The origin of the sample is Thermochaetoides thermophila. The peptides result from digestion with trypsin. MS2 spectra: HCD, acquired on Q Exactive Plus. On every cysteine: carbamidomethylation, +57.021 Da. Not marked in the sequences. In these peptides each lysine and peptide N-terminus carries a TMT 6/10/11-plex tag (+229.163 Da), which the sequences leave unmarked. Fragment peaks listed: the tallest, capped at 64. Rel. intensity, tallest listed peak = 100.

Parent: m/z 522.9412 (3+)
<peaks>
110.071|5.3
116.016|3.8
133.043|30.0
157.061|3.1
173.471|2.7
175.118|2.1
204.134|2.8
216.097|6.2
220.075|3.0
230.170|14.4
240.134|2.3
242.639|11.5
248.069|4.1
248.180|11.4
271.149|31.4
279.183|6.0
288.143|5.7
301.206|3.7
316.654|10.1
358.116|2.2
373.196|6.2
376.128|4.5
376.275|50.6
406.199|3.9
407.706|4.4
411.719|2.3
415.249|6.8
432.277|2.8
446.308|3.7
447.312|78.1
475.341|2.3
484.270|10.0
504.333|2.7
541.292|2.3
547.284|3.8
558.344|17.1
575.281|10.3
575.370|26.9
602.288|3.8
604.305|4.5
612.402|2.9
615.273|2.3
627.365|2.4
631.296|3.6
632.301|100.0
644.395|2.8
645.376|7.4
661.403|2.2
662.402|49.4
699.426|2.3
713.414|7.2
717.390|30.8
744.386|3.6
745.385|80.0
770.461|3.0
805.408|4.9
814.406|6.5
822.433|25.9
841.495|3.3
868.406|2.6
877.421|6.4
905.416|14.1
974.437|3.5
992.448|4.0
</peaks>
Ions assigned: 376.275: y1, 447.312: y2, 575.370: y3, 662.402: y4, 822.433: y5, 411.719: y5(2+), 301.206: b1, 415.249: b2, 575.281: b3, 632.301: b4, 745.385: b5, 905.416: b6, 992.448: b7, 558.344: y3-NH3, 644.395: y4-H2O, 645.376: y4-NH3, 805.408: y5-NH3, 615.273: b4-NH3, 974.437: b7-H2O, 547.284: a3, 604.305: a4, 717.390: a5, 877.421: a6, 216.097: int. SQ, 220.075: int. CS-CO, 248.069: int. CS, 358.116: int. CSQ-H2O, 376.128: int. CSQ, 133.043: imm. C(cam), 230.170: cleaved tag
Call: ANCGLCSQAK
Probability: 99%
Mods: only the fixed ones | Explained intensity: 77% | Bond coverage: 9 of 9 | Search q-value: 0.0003 | Organism: Chaetomium thermophilum | Residues the ladder does not order: none